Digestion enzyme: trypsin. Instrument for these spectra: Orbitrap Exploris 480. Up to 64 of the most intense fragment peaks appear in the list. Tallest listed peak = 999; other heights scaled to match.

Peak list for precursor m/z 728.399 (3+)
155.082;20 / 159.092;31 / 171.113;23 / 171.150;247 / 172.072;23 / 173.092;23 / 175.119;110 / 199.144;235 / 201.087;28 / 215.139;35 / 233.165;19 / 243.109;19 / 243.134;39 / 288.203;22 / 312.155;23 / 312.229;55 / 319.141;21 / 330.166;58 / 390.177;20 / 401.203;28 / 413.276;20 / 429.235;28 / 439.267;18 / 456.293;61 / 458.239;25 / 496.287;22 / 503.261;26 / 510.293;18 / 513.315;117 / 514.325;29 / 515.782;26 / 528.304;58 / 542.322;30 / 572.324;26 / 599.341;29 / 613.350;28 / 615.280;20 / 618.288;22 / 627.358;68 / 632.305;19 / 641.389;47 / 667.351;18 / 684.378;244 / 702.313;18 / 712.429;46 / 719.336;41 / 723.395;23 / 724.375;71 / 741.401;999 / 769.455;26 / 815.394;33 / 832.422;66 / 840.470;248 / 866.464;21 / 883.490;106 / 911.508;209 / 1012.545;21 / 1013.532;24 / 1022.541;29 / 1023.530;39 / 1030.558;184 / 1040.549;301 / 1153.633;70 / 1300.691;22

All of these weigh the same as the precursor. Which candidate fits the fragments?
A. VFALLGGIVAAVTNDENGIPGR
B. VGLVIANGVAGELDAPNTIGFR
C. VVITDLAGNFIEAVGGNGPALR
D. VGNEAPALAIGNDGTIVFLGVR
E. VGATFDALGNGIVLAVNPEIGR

Chosen: C (VVITDLAGNFIEAVGGNGPALR). The b and y ion matches total 2 for A, 1 for B, 20 for C, 1 for D and 2 for E.

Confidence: 99%
Fragment matches:
155.08 GP internal
171.11 AV internal
171.15 a2
172.07 GN internal
173.09 EA-CO internal
175.12 y1
199.14 b2
201.09 EA internal
215.14 IT internal
243.11 AGN internal
243.13 IE internal
288.20 y2
312.16 ITD-H2O internal
312.23 b3
319.14 GNF internal
330.17 ITD internal
390.18 AGNF internal
401.20 TDLA internal
413.28 b4
429.24 VITD internal
439.27 y4-NH3
456.29 y4
496.29 y5-NH3
510.29 b5-H2O
513.32 y5
528.30 b5
627.36 y6
641.39 b6
667.35 y7-NH3
684.38 y7
712.43 b7
724.38 y8-NH3
741.40 y8
840.47 y9
866.46 b9-NH3
883.49 b9
911.51 y10
1012.55 b10-H2O
1013.53 b10-NH3
1022.54 y11-H2O
1023.53 y11-NH3
1030.56 b10
1040.55 y11
1153.63 y12
1300.69 y13